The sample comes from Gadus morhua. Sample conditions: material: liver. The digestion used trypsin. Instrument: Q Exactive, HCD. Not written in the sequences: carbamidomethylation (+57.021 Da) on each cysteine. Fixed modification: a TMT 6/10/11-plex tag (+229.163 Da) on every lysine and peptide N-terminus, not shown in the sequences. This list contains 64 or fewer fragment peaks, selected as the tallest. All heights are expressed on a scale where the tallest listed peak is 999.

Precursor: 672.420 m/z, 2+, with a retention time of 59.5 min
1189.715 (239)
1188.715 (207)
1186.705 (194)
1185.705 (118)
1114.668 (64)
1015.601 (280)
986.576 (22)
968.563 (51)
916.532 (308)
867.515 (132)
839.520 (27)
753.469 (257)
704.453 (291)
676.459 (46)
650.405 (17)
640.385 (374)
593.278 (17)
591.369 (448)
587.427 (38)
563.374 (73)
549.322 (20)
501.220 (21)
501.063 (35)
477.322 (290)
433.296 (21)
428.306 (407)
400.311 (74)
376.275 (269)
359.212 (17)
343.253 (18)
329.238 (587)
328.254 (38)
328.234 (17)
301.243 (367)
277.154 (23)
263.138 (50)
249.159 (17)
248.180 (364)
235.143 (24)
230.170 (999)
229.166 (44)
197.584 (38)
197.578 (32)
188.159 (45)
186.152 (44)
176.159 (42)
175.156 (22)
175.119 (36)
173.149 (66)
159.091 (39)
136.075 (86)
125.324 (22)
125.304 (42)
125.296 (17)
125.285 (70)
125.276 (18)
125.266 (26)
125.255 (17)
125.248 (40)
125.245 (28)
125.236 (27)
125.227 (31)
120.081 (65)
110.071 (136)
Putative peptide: VVYLYTK
Confidence in the match: very strong
Modifications: only the fixed ones
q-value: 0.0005
What each peak is:
y1: 376.275
y2: 477.322
y3: 640.385
y4: 753.469
y5: 916.532
y6: 1015.601
b1: 329.238
b2: 428.306
b3: 591.369
b4: 704.453
b5: 867.515
b6: 968.563
a1: 301.243
a2: 400.311
a3: 563.374
a4: 676.459
a5: 839.520
int(VY-CO): 235.143
int(YL-CO): 249.159
int(VY): 263.138
int(YL): 277.154
imm. Y: 136.075
whole tag: 230.170